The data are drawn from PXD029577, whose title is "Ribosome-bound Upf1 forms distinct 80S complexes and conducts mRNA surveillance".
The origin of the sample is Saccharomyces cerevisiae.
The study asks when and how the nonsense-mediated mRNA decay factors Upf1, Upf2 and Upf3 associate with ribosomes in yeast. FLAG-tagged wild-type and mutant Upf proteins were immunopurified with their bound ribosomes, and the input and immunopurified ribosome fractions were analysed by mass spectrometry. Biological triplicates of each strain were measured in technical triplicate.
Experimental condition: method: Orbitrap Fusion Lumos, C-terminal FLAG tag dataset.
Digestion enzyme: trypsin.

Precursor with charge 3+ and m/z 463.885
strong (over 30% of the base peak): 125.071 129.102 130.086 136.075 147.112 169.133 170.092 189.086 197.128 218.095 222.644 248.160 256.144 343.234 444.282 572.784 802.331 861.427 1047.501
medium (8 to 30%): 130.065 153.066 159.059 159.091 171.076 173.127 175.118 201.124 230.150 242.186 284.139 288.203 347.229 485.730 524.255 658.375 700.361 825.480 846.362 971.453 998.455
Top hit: NMPWSC[+57.0215]RDPVK
Match confidence: firm, 99%
Also possible: none found
Modifications: carbamidomethylation on C6
Chemical formula: C59H92N18O17S2
Matched intensity: 39%
Precursor neutral mass: 1388.633 Da
Residues whose order the peaks leave open: N1-M2, S5-D8, P9-V10
Marked peaks:
129.102 y1-H2O
130.086 y1-NH3
147.112 y1
159.091 imm. W
218.095 a2
343.234 y3
524.255 y8(2+)
572.784 y9(2+)
802.331 PWSC[+57.0215]RD internal
861.427 y7
1047.501 y8